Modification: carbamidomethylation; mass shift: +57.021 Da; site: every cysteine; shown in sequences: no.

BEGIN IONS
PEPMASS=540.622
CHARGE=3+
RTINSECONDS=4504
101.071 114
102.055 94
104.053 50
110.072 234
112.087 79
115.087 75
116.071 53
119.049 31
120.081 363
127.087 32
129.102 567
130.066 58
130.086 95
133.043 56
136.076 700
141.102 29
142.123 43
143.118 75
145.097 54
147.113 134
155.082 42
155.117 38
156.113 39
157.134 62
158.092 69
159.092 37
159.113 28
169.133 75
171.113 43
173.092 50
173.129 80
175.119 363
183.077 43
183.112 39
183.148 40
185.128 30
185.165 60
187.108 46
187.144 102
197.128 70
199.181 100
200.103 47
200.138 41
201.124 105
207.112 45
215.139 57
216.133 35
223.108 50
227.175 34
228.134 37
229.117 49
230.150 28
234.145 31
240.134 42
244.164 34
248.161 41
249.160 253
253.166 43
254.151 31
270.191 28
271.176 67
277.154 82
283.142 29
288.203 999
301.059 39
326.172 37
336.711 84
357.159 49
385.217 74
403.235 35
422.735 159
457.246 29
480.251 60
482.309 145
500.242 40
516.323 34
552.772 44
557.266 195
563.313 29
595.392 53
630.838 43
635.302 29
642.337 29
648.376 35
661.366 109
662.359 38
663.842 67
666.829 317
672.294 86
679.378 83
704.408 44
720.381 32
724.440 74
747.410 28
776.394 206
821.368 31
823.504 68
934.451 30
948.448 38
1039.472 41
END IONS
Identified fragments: 175.12 y1 +R | 288.20 y2 +L | 403.24 y3 +D | 336.71 y5++ +RI | 422.74 y7++ +GD | 480.25 y8++ +N[+0.9840] | 277.15 b2 +YI | 661.37 b5 +IRD | 776.39 b6 +N[+0.9840] | 948.45 b8 +GD | 552.77 b9++ +R | 666.83 b11++ +ID | 158.09 y1-NH3 | 270.19 y2-H2O | 271.18 y2-NH3 | 385.22 y3-H2O | 663.84 y11-NH3++ | 720.38 y12-NH3++ | 249.16 a2 | 199.18 internal II-CO | 201.12 internal ID-CO | 227.18 internal II | 229.12 internal ID | 112.09 Imm-R-NH3 | 136.08 Imm-Y
Match: YIIRDN[+0.9840]GDRIDLR (near certain)
Modified residues: deamidation on N6
Monoisotopic mass: 1618.8427 Da
Explained intensity: 45%
Bonds covered: 8 of 12
Protein: DNA-directed RNA polymerase II subunit RPB1 (POLR2A, P24928)
Order not shown by the fragments: Y1-I2, I3-D5, G7-D8

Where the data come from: Organism(s): Homo sapiens. Recorded for this sample: material: peripheral blood mononuclear cells; treatment: untreated control; extract: nuclear proteins; method: Q Exactive LC-MS/MS. The peptides result from digestion with trypsin. MS/MS fragmentation: HCD.